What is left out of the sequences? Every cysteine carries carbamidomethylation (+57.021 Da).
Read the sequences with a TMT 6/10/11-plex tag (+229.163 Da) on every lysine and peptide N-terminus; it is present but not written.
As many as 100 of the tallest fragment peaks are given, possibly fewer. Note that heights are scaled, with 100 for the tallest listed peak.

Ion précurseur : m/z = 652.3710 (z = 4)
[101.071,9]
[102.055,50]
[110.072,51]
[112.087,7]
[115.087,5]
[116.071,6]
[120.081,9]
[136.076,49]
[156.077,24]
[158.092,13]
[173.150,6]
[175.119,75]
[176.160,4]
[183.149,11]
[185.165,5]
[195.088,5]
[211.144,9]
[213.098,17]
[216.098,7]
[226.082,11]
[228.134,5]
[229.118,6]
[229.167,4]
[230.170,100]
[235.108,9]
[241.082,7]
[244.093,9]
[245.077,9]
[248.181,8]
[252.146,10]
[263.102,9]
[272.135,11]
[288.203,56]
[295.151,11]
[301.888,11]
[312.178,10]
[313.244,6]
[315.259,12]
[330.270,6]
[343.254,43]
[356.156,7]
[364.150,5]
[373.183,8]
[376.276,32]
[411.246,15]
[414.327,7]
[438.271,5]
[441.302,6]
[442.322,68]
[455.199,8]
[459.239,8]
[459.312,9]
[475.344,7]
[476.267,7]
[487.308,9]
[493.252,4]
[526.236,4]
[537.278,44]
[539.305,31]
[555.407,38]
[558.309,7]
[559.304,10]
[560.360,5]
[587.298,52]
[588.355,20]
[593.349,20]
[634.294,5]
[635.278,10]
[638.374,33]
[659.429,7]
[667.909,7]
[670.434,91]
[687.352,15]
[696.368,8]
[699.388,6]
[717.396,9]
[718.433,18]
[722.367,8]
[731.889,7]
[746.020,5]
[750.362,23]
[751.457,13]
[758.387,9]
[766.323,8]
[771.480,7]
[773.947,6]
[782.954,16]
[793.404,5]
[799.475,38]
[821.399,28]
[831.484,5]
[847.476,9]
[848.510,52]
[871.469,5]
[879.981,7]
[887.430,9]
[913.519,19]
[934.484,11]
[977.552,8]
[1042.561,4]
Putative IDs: {"LVLDENEETKEPLVQVHR": 0.99}
Theoretical neutral mass: 2605.4481 Da
Explained intensity: 60%
Cleavages seen: 17 of 17
Organism: Mus musculus
Explained peaks: 175.119 is y(1), 312.178 is y(2), 411.246 is y(3), 539.305 is y(4), 638.374 is y(5), 751.457 is y(6), 848.510 is y(7), 977.552 is y(8), 667.909 is y(9) 2+, 718.433 is y(10) 2+, 782.954 is y(11) 2+, 847.476 is y(12) 2+, 343.254 is b(1), 442.322 is b(2), 555.407 is b(3), 670.434 is b(4), 799.475 is b(5), 913.519 is b(6), 1042.561 is b(7), 879.981 is b(11) 2+, 158.092 is y(1)-NH3, 295.151 is y(2)-NH3, 831.484 is y(7)-NH3, 773.947 is y(11)-H2O 2+, 871.469 is b(11)-NH3 2+, 315.259 is a(1), 414.327 is a(2), 771.480 is a(5), 183.149 is int. PL-CO, 211.144 is int. PL, 216.098 is int. EN-CO, 226.082 is int. EN-H2O, 228.134 is int. VQ, 229.118 is int. LD, 244.093 is int. EN, 245.077 is int. DE, 438.271 is int. PLVQ, 441.302 is int. TK-H2O, 459.312 is int. TK, 487.308 is int. KE, 588.355 is int. ETK, 717.396 is int. EETK, 101.071 is Q immonium, 102.055 is E immonium, 110.072 is H immonium, 112.087 is R-NH3 immonium, 230.170 is whole tag

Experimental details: The material is from Mus musculus. The sample: material: heart; mixed conditions: sexes and strains or genotypes in one TMT set; fraction: 3. Digested with trypsin. The measurements used Q Exactive HF as the mass spectrometer and HCD for fragmentation.